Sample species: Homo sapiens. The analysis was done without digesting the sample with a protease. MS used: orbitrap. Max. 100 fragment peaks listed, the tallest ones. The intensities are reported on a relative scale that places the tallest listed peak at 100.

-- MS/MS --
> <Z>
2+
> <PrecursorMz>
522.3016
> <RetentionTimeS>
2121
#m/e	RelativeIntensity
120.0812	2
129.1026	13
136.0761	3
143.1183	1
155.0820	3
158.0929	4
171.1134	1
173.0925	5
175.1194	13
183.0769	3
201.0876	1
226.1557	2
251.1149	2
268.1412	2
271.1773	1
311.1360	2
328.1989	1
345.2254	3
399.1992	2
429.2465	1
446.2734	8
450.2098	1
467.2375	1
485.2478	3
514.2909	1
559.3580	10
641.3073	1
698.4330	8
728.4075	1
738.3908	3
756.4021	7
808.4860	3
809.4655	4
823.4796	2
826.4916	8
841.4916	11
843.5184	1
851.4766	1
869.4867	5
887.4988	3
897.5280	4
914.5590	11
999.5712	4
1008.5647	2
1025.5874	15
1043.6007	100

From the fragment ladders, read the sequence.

Taking the precursor at m/z 522.3016 with its charge of 2+, we get a neutral mass of 1042.589 Da.

With water plus a proton (19.018) as the starting point, the y ladder from the C-terminus reads:
y1 175.1194: +156.1016 = R
y3 345.2254: +170.1060 = possibly A + V, or G + L/I (order not shown)
y4 446.2734: +101.0480 = T
y5 559.3580: +113.0846 = L/I
y7 843.5184: +284.1604 = possibly Q + R (order not shown)
y8 914.5590: +71.0406 = A
Remainder from the last y ion to MH+: 129.04 = E

Series: b; read from: N-terminus; start: a proton (1.007):
b2 201.0876: +200.0803 = possibly A + E, or C + P (order not shown)
b4 485.2478: +284.1602 = possibly Q + R (order not shown)
b ion 756.4021: +271.1543 = residues left unassigned
b ion 869.4867: +113.0846 = L/I
MH+ - H2O - last b ion: 156.10 = R

From b 756.4021, y 345.2254 and the neutral mass: 57.02 = G

What the steps support is EA[gap 284.1602]LTGLR; they leave the rest open. L stands for leucine or isoleucine, which have the same mass.

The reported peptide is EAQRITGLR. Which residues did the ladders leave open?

The gap of 284.1602 is QR, calculated 284.160.
Calculated mass 1042.588 Da; observed 1042.589 Da.

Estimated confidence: 99%
Fragment ions: 175.1194 -> y1 +R; 345.2254 -> y3 +GL; 446.2734 -> y4 +T; 559.3580 -> y5 +I; 843.5184 -> y7 +QR; 914.5590 -> y8 +A; 201.0876 -> b2 +EA; 485.2478 -> b4 +QR; 756.4021 -> b7 +ITG; 869.4867 -> b8 +L; 158.0929 -> y1-NH3; 271.1773 -> y2-NH3; 328.1989 -> y3-NH3; 429.2465 -> y4-NH3; 698.4330 -> y6-NH3; 826.4916 -> y7-NH3; 897.5280 -> y8-NH3; 183.0769 -> b2-H2O; 311.1360 -> b3-H2O; 467.2375 -> b4-H2O; 738.3908 -> b7-H2O; 851.4766 -> b8-H2O; 173.0925 -> a2; 728.4075 -> a7; 841.4916 -> a8; 1043.6007 -> p